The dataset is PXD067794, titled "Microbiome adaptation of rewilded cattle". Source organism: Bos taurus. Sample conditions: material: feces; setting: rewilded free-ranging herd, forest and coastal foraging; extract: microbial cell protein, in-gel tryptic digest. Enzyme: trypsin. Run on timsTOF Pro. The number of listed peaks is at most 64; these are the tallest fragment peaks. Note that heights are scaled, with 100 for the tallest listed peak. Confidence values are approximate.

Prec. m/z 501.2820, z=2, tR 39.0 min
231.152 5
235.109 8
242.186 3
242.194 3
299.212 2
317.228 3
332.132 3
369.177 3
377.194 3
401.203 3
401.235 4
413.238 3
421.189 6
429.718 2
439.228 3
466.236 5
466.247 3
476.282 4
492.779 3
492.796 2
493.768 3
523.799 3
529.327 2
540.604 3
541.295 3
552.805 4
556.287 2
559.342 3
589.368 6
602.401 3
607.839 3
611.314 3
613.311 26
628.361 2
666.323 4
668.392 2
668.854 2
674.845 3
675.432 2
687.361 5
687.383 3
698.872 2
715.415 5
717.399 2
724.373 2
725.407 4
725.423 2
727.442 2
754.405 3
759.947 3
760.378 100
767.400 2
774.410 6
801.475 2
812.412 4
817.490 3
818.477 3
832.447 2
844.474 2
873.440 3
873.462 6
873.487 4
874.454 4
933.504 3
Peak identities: 613.311 is y5 | 760.378 is y6 +F | 873.462 is y7 +I | 242.186 is b2 +KI | 235.109 is int FS
Ranking:
1. KIFFFSGR (0.95)
Modifications: none
Elemental formula: C50H72N12O10
Calculated mass: 1000.5494 Da
Backbone bonds with an ion: 3 of 7
Order taken from the database: F4-R8